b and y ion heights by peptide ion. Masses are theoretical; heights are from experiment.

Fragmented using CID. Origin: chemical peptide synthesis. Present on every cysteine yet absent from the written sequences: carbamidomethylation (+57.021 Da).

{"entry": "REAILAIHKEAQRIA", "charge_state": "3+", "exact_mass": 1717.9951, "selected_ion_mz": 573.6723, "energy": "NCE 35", "mz": [179.098, 180.124, 203.139, 244.153, 286.151, 292.182, 327.700, 344.193, 357.188, 359.240, 384.242, 408.240, 452.772, 470.272, 476.770, 487.299, 516.819, 533.312, 558.336, 568.830, 581.341, 583.356, 616.859, 625.372, 654.393, 680.888, 681.914, 687.378, 717.433, 767.477, 781.954, 815.473, 815.481, 904.536, 952.532, 1032.631, 1065.616, 1136.653, 1161.674, 1232.711, 1362.822], "rel": [1, 1, 1, 1, 1, 1, 3, 1, 3, 6, 2, 27, 43, 7, 39, 13, 66, 11, 47, 1, 12, 7, 14, 2, 33, 4, 6, 100, 5, 97, 10, 71, 71, 23, 13, 1, 1, 1, 1, 1, 1], "ann": ["b3²⁺", "y3²⁺", "y2", "y4²⁺", "b2", "b5²⁺", "b6²⁺", "y6²⁺", "b3", "y3", "b7²⁺", "y7²⁺", "b8²⁺", "b4", "y8²⁺", "y4", "b9²⁺", "y9²⁺", "y5", "y10²⁺", "b10²⁺", "b5", "b11²⁺", "y11²⁺", "b6", "b12²⁺", "y12²⁺", "y6", "y13²⁺", "b7", "y14²⁺", "y7", "b14²⁺", "b8", "y8", "b9", "y9", "y10", "b10", "b11", "y12"]}

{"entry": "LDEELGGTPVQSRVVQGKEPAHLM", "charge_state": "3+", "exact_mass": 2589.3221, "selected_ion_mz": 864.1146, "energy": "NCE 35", "mz": [263.142, 358.161, 400.201, 413.218, 471.238, 487.203, 555.292, 568.291, 600.288, 604.826, 657.309, 682.877, 697.334, 714.330, 726.393, 741.383, 790.422, 790.918, 815.378, 825.429, 839.956, 854.947, 882.450, 883.458, 888.483, 912.431, 939.007, 947.505, 967.517, 996.028, 1010.509, 1011.499, 1012.026, 1052.570, 1096.071, 1109.577, 1117.092, 1139.558, 1164.601, 1181.613, 1208.646, 1226.590, 1239.126, 1382.691, 1451.779, 1481.759, 1580.828], "rel": [1, 2, 1, 1, 1, 7, 3, 5, 6, 1, 2, 1, 3, 1, 5, 2, 6, 6, 10, 1, 1, 2, 3, 2, 44, 2, 12, 1, 28, 100, 2, 4, 4, 32, 1, 3, 10, 1, 8, 4, 1, 1, 1, 1, 1, 1, 1], "ann": ["y2", "b3", "y3", "y7²⁺", "y4", "b4", "y10²⁺", "y5", "b5", "y11²⁺", "b6", "y12²⁺", "y6", "b7", "y13²⁺", "b14²⁺", "y14²⁺", "b15²⁺", "b8", "y7", "y15²⁺", "b16²⁺", "y8", "b17²⁺", "y16²⁺", "b9", "y17²⁺", "b18²⁺", "y18²⁺", "y19²⁺", "y9", "b10", "b19²⁺", "y20²⁺", "b21²⁺", "y10", "y21²⁺", "b11", "b22²⁺", "y22²⁺", "y11", "b12", "y23²⁺", "b13", "y13", "b14", "b15"]}

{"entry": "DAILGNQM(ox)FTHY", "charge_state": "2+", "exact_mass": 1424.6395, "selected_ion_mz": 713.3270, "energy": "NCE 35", "mz": [300.155, 319.140, 413.239, 420.188, 470.261, 478.700, 507.211, 563.753, 567.256, 584.304, 620.295, 622.790, 655.814, 842.350, 859.398, 956.393, 1006.466, 1013.415, 1107.514, 1126.499, 1239.583, 1244.573], "rel": [31, 6, 17, 5, 5, 1, 1, 69, 17, 3, 35, 7, 3, 15, 7, 19, 3, 100, 3, 40, 1, 1], "ann": ["b3", "y2", "b4", "y3", "b5", "y7²⁺", "y8²⁺", "y9²⁺", "y4", "b6", "y10²⁺", "b11²⁺", "y11²⁺", "y6", "b8", "y7", "b9", "y8", "b10", "y9", "y10", "b11"]}

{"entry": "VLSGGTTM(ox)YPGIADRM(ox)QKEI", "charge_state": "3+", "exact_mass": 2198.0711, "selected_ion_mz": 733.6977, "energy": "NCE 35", "mz": [213.160, 259.153, 261.145, 300.192, 332.670, 357.213, 389.239, 410.721, 414.235, 468.234, 503.753, 515.282, 517.298, 560.295, 588.806, 616.330, 637.332, 718.864, 763.365, 768.380, 792.381, 820.435, 841.897, 842.905, 893.429, 905.927, 921.940, 926.429, 935.461, 950.451, 969.974, 993.967, 1006.499, 1023.482, 1034.495, 1050.509, 1080.503, 1119.583, 1176.604, 1193.587, 1264.624, 1273.657, 1379.651, 1436.720], "rel": [1, 1, 1, 1, 1, 1, 1, 1, 1, 1, 1, 1, 1, 1, 1, 1, 3, 2, 1, 1, 4, 1, 1, 10, 6, 1, 8, 1, 1, 16, 1, 100, 1, 1, 1, 2, 1, 1, 1, 1, 1, 1, 1, 1], "ann": ["b2", "y4²⁺", "y2", "b3", "y5²⁺", "b4", "y3", "y6²⁺", "b5", "y7²⁺", "y8²⁺", "b6", "y4", "y9²⁺", "y10²⁺", "b7", "y11²⁺", "y12²⁺", "b8", "b15²⁺", "y13²⁺", "y6", "b16²⁺", "y14²⁺", "y15²⁺", "b17²⁺", "y16²⁺", "b9", "y7", "y17²⁺", "b18²⁺", "y18²⁺", "y8", "b10", "b19²⁺", "y19²⁺", "b11", "y9", "y10", "b12", "b13", "y11", "b14", "y12"]}

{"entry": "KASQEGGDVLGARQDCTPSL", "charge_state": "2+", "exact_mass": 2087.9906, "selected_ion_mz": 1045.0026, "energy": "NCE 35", "mz": [316.187, 415.230, 417.234, 493.251, 544.273, 557.280, 577.265, 601.294, 609.301, 635.331, 658.315, 692.292, 699.360, 716.348, 756.874, 773.342, 773.370, 820.351, 836.889, 872.411, 887.413, 901.921, 935.939, 945.437, 976.452, 979.455, 980.955, 985.495, 1047.489, 1104.510, 1113.553, 1217.594, 1269.655, 1316.663, 1397.713, 1431.690, 1488.711, 1512.740, 1545.733, 1672.771, 1674.775, 1773.818, 1802.834, 1889.866, 1960.903], "rel": [14, 2, 5, 1, 10, 2, 7, 3, 2, 1, 4, 2, 4, 1, 36, 71, 71, 5, 12, 21, 89, 3, 10, 7, 31, 34, 10, 43, 1, 100, 13, 58, 13, 98, 9, 10, 12, 67, 50, 2, 14, 8, 2, 5, 4], "ann": ["y3", "b4", "y4", "b10²⁺", "b5", "b12²⁺", "y5", "b6", "y11²⁺", "b13²⁺", "b7", "y6", "b14²⁺", "y13²⁺", "b15²⁺", "b8", "y15²⁺", "y7", "b16²⁺", "b9", "b17²⁺", "y17²⁺", "b18²⁺", "y18²⁺", "y8", "b19²⁺", "y19²⁺", "b10", "y9", "y10", "b12", "y11", "b13", "y12", "b14", "y13", "y14", "b15", "y15", "b16", "y16", "b17", "y17", "y18", "y19"]}

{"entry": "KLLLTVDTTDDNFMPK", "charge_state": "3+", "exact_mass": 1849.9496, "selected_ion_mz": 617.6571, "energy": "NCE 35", "mz": [242.186, 244.166, 261.641, 285.205, 355.270, 375.206, 376.176, 392.252, 433.689, 442.776, 468.354, 484.213, 493.300, 522.274, 534.737, 550.814, 569.402, 592.250, 608.327, 636.317, 665.348, 668.471, 692.308, 738.883, 748.851, 751.344, 783.497, 804.403, 805.393, 852.929, 866.371, 884.545, 967.419, 985.593, 1068.467, 1100.620, 1183.494, 1215.647, 1329.690, 1476.758], "rel": [3, 50, 2, 3, 6, 28, 10, 4, 14, 14, 15, 32, 12, 11, 14, 13, 19, 21, 100, 9, 10, 17, 8, 46, 11, 21, 19, 86, 21, 12, 47, 22, 13, 5, 4, 1, 1, 1, 1, 1], "ann": ["b2", "y2", "y4²⁺", "b5²⁺", "b3", "y3", "y6²⁺", "b7²⁺", "y7²⁺", "b8²⁺", "b4", "y8²⁺", "b9²⁺", "y4", "y9²⁺", "b10²⁺", "b5", "y10²⁺", "b11²⁺", "y5", "b12²⁺", "b6", "y12²⁺", "b13²⁺", "y13²⁺", "y6", "b7", "b14²⁺", "y14²⁺", "b15²⁺", "y7", "b8", "y8", "b9", "y9", "b10", "y10", "b11", "b12", "b13"]}

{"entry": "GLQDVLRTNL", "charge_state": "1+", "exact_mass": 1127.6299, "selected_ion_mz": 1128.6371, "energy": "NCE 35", "mz": [347.193, 414.198, 503.294, 513.267, 616.378, 626.351, 715.446, 782.452, 830.473, 883.500, 958.532, 997.543, 1071.616], "rel": [1, 2, 3, 6, 4, 5, 100, 19, 8, 6, 3, 28, 1], "ann": ["y3", "b4", "y4", "b5", "y5", "b6", "y6", "b7", "y7", "b8", "y8", "b9", "y9"]}

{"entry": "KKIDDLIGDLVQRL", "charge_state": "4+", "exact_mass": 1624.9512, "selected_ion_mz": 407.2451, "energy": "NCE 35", "mz": [129.102, 132.102, 208.634, 238.478, 243.158, 257.197, 258.169, 276.173, 288.203, 295.180, 300.671, 314.711, 333.522, 357.213, 370.281, 371.217, 372.224, 413.755, 416.262, 442.266, 446.926, 457.277, 485.308, 498.959, 499.779, 499.959, 513.819, 515.330, 571.332, 600.335, 605.856, 628.414, 685.388, 713.419, 743.441, 749.435, 800.462, 826.503, 883.525, 998.552], "rel": [1, 1, 5, 1, 1, 1, 12, 1, 3, 1, 1, 3, 1, 1, 1, 5, 1, 1, 100, 1, 2, 1, 1, 5, 30, 30, 1, 13, 1, 1, 4, 1, 1, 1, 1, 1, 1, 1, 1, 1], "ann": ["b2²⁺", "y1", "y3²⁺", "b6³⁺", "b4²⁺", "b2", "y4²⁺", "b7³⁺", "y2", "b8³⁺", "b5²⁺", "y5²⁺", "b9³⁺", "b6²⁺", "b3", "b10³⁺", "y6²⁺", "b7²⁺", "y3", "b8²⁺", "b12³⁺", "y8²⁺", "b4", "b13³⁺", "b9²⁺", "y13³⁺", "y9²⁺", "y4", "y10²⁺", "b5", "b11²⁺", "y5", "y12²⁺", "b6", "y6", "y13²⁺", "y7", "b7", "b8", "b9"]}

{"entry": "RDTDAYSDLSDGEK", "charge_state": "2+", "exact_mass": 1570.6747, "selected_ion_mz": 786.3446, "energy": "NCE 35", "mz": [272.135, 276.155, 333.177, 373.183, 382.177, 405.175, 448.204, 462.688, 488.210, 507.225, 519.230, 535.236, 559.247, 562.746, 600.257, 620.260, 648.320, 708.294, 713.292, 722.310, 763.347, 809.342, 850.379, 924.369, 1013.442, 1037.453, 1084.479, 1124.485, 1199.506, 1239.512, 1296.534, 1300.554, 1415.581, 1425.576], "rel": [7, 2, 43, 3, 1, 1, 8, 2, 71, 1, 1, 15, 8, 2, 5, 1, 66, 1, 2, 31, 15, 6, 13, 97, 6, 25, 73, 14, 2, 100, 9, 10, 4, 29], "ann": ["b2", "y2", "y3", "b3", "y7²⁺", "b7²⁺", "y4", "b8²⁺", "b4", "y9²⁺", "b9²⁺", "y5", "b5", "b10²⁺", "y11²⁺", "b11²⁺", "y6", "y13²⁺", "b13²⁺", "b6", "y7", "b7", "y8", "b8", "y9", "b9", "y10", "b10", "y11", "b11", "b12", "y12", "y13", "b13"]}

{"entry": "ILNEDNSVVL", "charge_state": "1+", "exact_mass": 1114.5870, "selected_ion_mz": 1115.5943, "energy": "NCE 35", "mz": [341.218, 417.271, 470.261, 531.314, 585.288, 646.341, 699.331, 775.383, 786.363, 885.431, 889.426, 984.500, 1002.510], "rel": [2, 1, 3, 1, 7, 1, 7, 1, 7, 59, 5, 100, 1], "ann": ["b3", "y4", "b4", "y5", "b5", "y6", "b6", "y7", "b7", "b8", "y8", "b9", "y9"]}

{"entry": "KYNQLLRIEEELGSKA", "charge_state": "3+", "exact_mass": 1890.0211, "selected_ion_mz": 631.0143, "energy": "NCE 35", "mz": [218.150, 238.147, 292.166, 305.182, 324.179, 362.203, 367.190, 406.208, 431.711, 458.772, 475.287, 515.314, 534.267, 566.304, 579.835, 604.330, 622.846, 644.356, 647.351, 679.388, 708.878, 733.373, 743.417, 760.435, 765.420, 793.930, 800.439, 837.446, 862.415, 881.970, 901.494, 916.536, 975.499, 1029.620, 1131.600, 1158.663, 1244.684, 1287.706, 1357.769, 1416.748, 1529.832, 1586.854], "rel": [3, 1, 2, 2, 1, 4, 1, 1, 1, 3, 8, 3, 2, 5, 5, 5, 6, 7, 1, 5, 28, 5, 8, 2, 19, 22, 42, 58, 2, 100, 17, 1, 2, 1, 1, 1, 1, 1, 1, 1, 1, 1], "ann": ["y2", "y5²⁺", "b2", "y3", "b5²⁺", "y4", "y7²⁺", "b3", "y8²⁺", "b7²⁺", "y5", "b8²⁺", "b4", "y10²⁺", "b9²⁺", "y6", "y11²⁺", "b10²⁺", "b5", "y12²⁺", "b11²⁺", "y7", "y13²⁺", "b6", "b12²⁺", "b13²⁺", "y14²⁺", "b14²⁺", "y8", "y15²⁺", "b15²⁺", "b7", "y9", "b8", "y10", "b9", "y11", "b10", "y12", "b11", "b12", "b13"]}

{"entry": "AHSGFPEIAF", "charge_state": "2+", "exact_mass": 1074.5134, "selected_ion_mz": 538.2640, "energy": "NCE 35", "mz": [166.086, 209.103, 237.123, 296.135, 299.143, 350.207, 353.157, 363.664, 420.206, 455.725, 479.250, 500.225, 576.303, 597.278, 723.371, 726.321, 780.393, 839.405, 867.425, 910.442, 1004.484], "rel": [11, 1, 15, 1, 1, 2, 1, 1, 31, 100, 1, 12, 10, 1, 1, 7, 1, 31, 1, 29, 1], "ann": ["y1", "b2", "y2", "b3", "b6²⁺", "y3", "b4", "b7²⁺", "b8²⁺", "b9²⁺", "y4", "b5", "y5", "b6", "y6", "b7", "y7", "b8", "y8", "b9", "y9"]}

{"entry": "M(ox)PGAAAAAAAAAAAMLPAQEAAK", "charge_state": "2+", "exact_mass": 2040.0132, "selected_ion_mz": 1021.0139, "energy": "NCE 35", "mz": [289.187, 373.154, 418.230, 444.191, 515.228, 546.288, 586.265, 586.311, 617.325, 657.302, 657.348, 692.866, 714.378, 728.340, 728.385, 763.903, 799.377, 799.422, 827.462, 834.941, 870.414, 870.459, 898.970, 941.451, 947.496, 958.503, 1012.488, 1029.540, 1083.525, 1100.577, 1171.614, 1214.566, 1242.651, 1313.688, 1327.650, 1384.725, 1424.703, 1455.762, 1495.740, 1526.800, 1597.837, 1623.798, 1668.874, 1796.932, 1823.878, 1893.985, 1894.915], "rel": [1, 3, 3, 6, 3, 4, 12, 12, 4, 11, 11, 2, 100, 13, 13, 6, 17, 17, 37, 7, 26, 26, 17, 32, 19, 46, 15, 25, 42, 28, 27, 40, 22, 20, 74, 34, 2, 6, 4, 5, 8, 3, 4, 2, 3, 3, 2], "ann": ["y3", "b4", "y4", "b5", "b6", "y5", "b7", "y12²⁺", "y6", "b8", "y14²⁺", "y15²⁺", "y7", "b9", "y16²⁺", "y17²⁺", "b10", "y18²⁺", "y8", "y19²⁺", "b11", "y20²⁺", "y21²⁺", "b12", "y22²⁺", "y9", "b13", "y10", "b14", "y11", "y12", "b15", "y13", "y14", "b16", "y15", "b17", "y16", "b18", "y17", "y18", "b19", "y19", "y21", "b21", "y22", "b22"]}

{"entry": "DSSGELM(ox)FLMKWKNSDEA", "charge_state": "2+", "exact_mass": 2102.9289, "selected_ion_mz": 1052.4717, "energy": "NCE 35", "mz": [334.124, 347.120, 421.157, 476.162, 535.199, 589.246, 611.300, 628.289, 663.294, 721.328, 736.282, 758.352, 785.376, 814.894, 842.397, 849.374, 879.415, 883.350, 885.913, 907.926, 943.427, 951.442, 977.469, 994.958, 996.434, 1007.948, 1108.509, 1127.475, 1221.593, 1255.570, 1368.662, 1441.649, 1515.697, 1569.744, 1628.781, 1683.787, 1757.824, 1885.846], "rel": [1, 1, 2, 6, 9, 4, 4, 3, 23, 9, 7, 7, 8, 16, 24, 41, 6, 14, 10, 15, 83, 22, 73, 84, 44, 100, 31, 15, 11, 8, 18, 19, 7, 15, 2, 1, 1, 1], "ann": ["y3", "b4", "y4", "b5", "y5", "b6", "y10²⁺", "b11²⁺", "y6", "b12²⁺", "b7", "y12²⁺", "b13²⁺", "y13²⁺", "b14²⁺", "y7", "y14²⁺", "b8", "b15²⁺", "y15²⁺", "b16²⁺", "y16²⁺", "y8", "y17²⁺", "b9", "b17²⁺", "y9", "b10", "y10", "b11", "y11", "b12", "y12", "b13", "y13", "b14", "y14", "b16"]}